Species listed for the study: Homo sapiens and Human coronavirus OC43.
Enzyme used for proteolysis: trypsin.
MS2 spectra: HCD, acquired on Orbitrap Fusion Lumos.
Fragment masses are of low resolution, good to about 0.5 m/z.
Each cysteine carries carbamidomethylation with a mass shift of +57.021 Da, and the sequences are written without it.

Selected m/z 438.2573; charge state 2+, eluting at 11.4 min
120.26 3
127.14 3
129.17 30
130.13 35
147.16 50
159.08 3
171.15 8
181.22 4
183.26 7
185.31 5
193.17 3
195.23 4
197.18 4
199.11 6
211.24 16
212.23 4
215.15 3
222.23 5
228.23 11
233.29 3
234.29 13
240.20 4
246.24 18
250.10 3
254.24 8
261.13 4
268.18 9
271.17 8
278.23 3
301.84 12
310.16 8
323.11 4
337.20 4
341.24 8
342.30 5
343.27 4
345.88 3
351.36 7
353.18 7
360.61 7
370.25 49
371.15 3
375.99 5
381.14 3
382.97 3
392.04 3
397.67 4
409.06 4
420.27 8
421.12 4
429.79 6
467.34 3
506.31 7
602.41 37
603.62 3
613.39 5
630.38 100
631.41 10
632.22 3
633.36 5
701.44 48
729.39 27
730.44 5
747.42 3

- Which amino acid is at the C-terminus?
  K, lysine.

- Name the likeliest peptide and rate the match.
  NRVPYVK (confidence 0.99)

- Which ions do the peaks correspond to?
  630.38 b_5, 147.16 y_1, 370.25 b_3, 130.13 y_1-NH3, 129.17 y_1-H2O, 729.39 b_6, 246.24 y_2, 234.29 b_4²⁺, 228.23 y_2-H2O, 631.41 b_5 iso1, 254.24 b_2-NH3, 271.17 b_2, 506.31 y_4, 353.18 b_3-NH3, 613.39 b_5-NH3, 730.44 b_6 iso1, 371.15 b_3 iso1, 467.34 b_4

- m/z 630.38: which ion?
  It is b_5 at m/z 630.38: the first 5 residues (NRVPY), charge 1+.

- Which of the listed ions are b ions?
  b2, b3, b4, b5 and b6.

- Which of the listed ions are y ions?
  y1, y2 and y4.